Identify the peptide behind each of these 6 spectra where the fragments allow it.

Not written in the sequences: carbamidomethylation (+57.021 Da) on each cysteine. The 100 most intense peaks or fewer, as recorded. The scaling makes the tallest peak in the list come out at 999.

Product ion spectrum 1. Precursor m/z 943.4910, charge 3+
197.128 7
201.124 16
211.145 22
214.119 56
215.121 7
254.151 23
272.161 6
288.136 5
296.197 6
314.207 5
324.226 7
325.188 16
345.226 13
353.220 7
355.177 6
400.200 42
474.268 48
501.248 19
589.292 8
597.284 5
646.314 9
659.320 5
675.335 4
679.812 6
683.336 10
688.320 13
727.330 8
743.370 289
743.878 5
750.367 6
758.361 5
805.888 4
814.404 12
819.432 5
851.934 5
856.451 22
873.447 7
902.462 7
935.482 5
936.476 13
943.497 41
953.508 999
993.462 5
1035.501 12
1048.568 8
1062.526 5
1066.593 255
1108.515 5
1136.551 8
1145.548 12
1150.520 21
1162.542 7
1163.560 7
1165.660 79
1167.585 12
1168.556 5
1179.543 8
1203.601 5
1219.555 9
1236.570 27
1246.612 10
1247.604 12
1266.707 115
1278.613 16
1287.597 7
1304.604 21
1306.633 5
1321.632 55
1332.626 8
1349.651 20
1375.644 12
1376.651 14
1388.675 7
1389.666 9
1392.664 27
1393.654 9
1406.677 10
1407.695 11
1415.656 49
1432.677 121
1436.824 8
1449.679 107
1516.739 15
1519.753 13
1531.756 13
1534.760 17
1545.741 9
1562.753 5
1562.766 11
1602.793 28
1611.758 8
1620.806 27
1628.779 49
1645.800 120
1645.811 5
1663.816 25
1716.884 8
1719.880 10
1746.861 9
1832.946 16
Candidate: NVWTNEKYDK(carb)AGITVLPIPGDELGR - very likely
Calculated mass: 2827.4505 Da
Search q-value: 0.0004
Ion assignments:
953.508  y9
743.370  y7
1066.593  y10
1645.800  b14-H2O
1266.707  y12
1449.679  b12
1165.660  y11
214.119  b2
1321.632  b10
474.268  y4
400.200  b3
943.497  precursor+++
1392.664  b11
1663.816  b14
254.151  internal GIT-H2O
856.451  y8
211.145  internal LP
1150.520  b9
1304.604  b10-NH3
501.248  b4
1534.760  a13
201.124  internal TV
1376.651  b11-NH3 isotope
936.476  y9-NH3
688.320  b11-NH3++
345.226  y3
1375.644  b11-NH3
1035.501  b8
1562.766  b13
646.314  y6
1545.741  b13-NH3
1436.824  y14
589.292  y5
215.121  b2 isotope
272.161  internal GIT
296.197  internal ITV-H2O
288.136  internal WT
314.207  internal ITV
597.284  b5-H2O

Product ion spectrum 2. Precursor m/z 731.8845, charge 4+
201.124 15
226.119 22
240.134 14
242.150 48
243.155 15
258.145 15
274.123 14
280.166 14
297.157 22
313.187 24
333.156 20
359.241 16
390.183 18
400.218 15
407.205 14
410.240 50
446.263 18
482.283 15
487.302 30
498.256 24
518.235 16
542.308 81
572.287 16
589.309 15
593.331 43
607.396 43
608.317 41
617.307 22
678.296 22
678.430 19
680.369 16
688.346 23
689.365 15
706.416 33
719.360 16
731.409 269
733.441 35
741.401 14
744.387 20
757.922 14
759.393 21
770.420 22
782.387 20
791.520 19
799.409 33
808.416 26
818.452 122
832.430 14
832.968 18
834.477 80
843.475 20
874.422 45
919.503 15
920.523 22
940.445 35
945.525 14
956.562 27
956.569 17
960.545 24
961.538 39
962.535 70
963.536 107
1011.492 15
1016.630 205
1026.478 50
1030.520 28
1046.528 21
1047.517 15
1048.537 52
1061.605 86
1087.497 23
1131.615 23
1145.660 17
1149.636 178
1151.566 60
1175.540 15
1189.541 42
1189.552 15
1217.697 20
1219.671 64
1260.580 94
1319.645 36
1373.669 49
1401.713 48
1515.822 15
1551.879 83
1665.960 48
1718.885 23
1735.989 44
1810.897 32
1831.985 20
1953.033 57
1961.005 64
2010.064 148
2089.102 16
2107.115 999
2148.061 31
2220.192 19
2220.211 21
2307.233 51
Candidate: FGQGQVSLPGGCAIGARPVDLHIFGLEK selected as M+1 - very likely
Calculated mass: 2922.5174 Da
Ion assignments:
2107.115  y20
2010.064  y19
1551.879  y14
1953.033  y18
2307.233  y22
242.150  internal AIG
1735.989  y16
593.331  y5
706.416  y6
799.409  b8-H2O
956.562  y8
313.187  internal AIGA
617.307  b6
333.156  b3
843.475  y7
2220.192  y21
832.968  y15++
390.183  b4
446.263  y4
518.235  b5
2089.102  y20-H2O
1011.492  b11-NH3
243.155  internal AIG isotope
258.145  y2-H2O
589.309  a6

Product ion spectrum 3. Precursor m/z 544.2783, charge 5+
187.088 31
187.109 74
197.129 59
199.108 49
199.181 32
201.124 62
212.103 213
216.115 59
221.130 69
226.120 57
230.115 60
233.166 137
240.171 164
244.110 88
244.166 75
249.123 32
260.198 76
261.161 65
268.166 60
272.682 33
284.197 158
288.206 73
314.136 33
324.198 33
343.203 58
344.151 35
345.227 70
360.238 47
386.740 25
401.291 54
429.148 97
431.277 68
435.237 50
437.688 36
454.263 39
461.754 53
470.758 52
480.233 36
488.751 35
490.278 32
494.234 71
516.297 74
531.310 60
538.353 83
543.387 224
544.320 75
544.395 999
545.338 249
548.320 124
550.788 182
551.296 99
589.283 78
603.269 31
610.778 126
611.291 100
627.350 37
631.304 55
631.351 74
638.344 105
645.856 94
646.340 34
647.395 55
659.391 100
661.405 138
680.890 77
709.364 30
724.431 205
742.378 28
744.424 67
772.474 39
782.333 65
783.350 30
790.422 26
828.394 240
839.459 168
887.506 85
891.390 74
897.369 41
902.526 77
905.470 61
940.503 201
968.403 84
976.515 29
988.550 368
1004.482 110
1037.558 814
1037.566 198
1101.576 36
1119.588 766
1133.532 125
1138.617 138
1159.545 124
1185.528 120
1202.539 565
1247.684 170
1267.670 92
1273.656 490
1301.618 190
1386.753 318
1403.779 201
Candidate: MAHQHDK(carb)LESVIFTPTDWHLLR - very likely
Calculated mass: 2716.3544 Da
Ion assignments:
1037.558  y8
1202.539  b10-H2O
724.431  y5
940.503  y7
1301.618  b11-H2O
839.459  y6
1138.617  y9
610.778  b10++
1133.532  b9
1004.482  b8
1267.670  y10-H2O
538.353  y4
891.390  b7
288.206  y2
494.234  b8-NH3++
261.161  y4-NH3++
905.470  y15-NH3++
401.291  y3
461.754  y7-H2O++
470.758  y7++
437.688  b7-NH3++
314.136  internal PTD

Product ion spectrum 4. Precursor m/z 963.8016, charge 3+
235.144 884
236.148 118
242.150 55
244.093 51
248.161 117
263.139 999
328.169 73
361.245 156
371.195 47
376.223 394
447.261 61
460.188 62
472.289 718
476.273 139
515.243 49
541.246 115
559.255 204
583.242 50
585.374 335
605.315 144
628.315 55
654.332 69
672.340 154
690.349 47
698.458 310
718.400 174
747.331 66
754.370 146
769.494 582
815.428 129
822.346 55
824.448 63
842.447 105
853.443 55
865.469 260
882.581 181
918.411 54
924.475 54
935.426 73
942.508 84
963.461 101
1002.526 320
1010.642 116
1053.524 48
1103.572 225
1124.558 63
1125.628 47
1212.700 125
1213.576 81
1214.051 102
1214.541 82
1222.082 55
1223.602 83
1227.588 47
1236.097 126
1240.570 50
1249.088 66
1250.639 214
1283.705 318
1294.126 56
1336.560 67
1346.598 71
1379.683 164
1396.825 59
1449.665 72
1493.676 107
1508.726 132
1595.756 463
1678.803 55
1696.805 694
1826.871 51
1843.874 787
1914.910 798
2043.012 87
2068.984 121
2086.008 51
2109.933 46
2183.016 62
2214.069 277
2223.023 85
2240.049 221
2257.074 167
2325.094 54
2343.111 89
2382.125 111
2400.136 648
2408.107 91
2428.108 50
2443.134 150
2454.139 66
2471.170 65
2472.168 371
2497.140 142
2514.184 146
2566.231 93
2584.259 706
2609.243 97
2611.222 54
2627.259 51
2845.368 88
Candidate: YVLAGEGNK(carb)AFTSEEFTHFLEDLTK - very likely
Calculated mass: 2888.3869 Da
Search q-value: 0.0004
Ion assignments:
263.139  b2
235.144  a2
1914.910  y16
1843.874  y15
1696.805  y14
1595.756  y13
376.223  b3
1002.526  y8
865.469  y7
1103.572  y9
2240.049  y19-NH3
1250.639  y10
718.400  y6
2257.074  y19
1379.683  y11
361.245  y3
672.340  b7-H2O
2443.134  y21
2514.184  y22
605.315  y5
2497.140  y22-NH3
476.273  y4
1508.726  y12
2068.984  y17-NH3
236.148  a2 isotope
248.161  y2
1493.676  b14-NH3
2609.243  y23-H2O
1213.576  y21-NH3++
935.426  b17-H2O++
1249.088  y22-NH3++
2183.016  y18-NH3
447.261  b4
1222.082  y21++
1678.803  y14-H2O
242.150  internal LAG
244.093  internal GEG
2086.008  y17
2627.259  y23
690.349  b7
371.195  internal LAGE

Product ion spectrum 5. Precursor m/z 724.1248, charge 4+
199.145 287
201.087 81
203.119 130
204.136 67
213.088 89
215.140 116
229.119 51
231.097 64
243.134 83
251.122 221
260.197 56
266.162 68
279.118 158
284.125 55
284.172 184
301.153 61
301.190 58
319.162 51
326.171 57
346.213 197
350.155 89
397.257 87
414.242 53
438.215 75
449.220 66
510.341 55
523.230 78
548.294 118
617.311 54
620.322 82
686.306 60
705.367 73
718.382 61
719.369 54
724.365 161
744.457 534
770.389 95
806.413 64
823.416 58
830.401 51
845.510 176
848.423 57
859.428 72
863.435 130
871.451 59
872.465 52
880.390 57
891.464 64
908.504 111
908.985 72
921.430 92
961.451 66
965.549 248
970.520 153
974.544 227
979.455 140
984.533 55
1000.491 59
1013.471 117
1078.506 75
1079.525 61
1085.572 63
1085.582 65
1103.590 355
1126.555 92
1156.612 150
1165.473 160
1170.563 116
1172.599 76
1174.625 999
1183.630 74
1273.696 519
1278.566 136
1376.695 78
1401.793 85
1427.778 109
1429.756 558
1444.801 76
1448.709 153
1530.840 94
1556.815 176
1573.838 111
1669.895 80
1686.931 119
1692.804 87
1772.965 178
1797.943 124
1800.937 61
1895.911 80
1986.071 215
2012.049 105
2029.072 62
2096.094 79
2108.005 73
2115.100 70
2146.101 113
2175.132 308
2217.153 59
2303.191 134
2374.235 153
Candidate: VVFMASTEGGVEIEK(carb)VAEETPHLIHK - very likely
Calculated mass: 2892.4691 Da
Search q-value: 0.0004
Ion assignments:
1174.625  y10
744.457  y6
1273.696  y11
1103.590  y9
199.145  b2
974.544  y8
251.122  internal FM-CO
346.213  b3
284.172  y2
845.510  y7
1556.815  y13-NH3
279.118  internal FM
1156.612  y10-H2O
979.455  b10
1797.943  y15-H2O
1686.931  y14
548.294  b5
215.140  internal EI-CO
1573.838  y13
1427.778  y12-NH3
2012.049  y18-NH3
213.088  internal TE-H2O
350.155  internal FMA
397.257  y3
243.134  internal EI
201.087  internal AE
1669.895  y14-NH3
1444.801  y12
266.162  y2-H2O
449.220  internal VFMA
961.451  b10-H2O
231.097  internal TE
806.413  y22+++
1085.572  y9-H2O
2029.072  y18
301.153  internal EK(carb)
510.341  y4
617.311  b6-H2O
414.242  y7-H2O++
229.119  internal VE

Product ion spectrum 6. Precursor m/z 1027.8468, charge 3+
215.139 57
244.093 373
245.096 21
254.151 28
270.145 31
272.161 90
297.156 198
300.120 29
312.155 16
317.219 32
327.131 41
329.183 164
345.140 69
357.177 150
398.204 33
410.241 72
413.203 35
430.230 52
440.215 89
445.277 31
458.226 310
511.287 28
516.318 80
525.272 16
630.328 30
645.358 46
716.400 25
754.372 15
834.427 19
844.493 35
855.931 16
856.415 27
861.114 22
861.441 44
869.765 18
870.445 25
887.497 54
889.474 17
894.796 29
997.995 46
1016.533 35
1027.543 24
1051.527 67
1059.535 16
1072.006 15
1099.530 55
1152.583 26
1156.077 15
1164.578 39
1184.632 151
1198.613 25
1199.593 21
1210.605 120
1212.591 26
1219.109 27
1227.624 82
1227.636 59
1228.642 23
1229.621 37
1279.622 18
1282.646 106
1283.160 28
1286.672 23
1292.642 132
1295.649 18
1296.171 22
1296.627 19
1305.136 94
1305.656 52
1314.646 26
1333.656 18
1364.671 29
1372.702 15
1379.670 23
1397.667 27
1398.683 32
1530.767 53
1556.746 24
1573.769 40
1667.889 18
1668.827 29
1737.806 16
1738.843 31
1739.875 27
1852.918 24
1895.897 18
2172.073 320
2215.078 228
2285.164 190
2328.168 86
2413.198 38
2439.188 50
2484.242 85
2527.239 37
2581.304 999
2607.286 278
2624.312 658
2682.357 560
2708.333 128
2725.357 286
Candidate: not identified

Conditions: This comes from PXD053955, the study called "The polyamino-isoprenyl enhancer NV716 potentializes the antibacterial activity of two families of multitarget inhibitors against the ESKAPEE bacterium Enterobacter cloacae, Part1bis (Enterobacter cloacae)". The biological source of the sample is Enterobacter cloacae. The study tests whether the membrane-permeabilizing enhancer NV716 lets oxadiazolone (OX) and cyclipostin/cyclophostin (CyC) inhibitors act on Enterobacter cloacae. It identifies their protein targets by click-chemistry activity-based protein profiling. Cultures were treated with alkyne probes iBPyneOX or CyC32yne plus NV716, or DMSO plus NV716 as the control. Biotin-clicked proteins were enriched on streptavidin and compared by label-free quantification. The protein sample was treated with trypsin for digestion. Measurements were performed with Q Exactive Plus as the instrument. Fragment m/z values are singly charged equivalents where a charge could be assigned, and as recorded otherwise.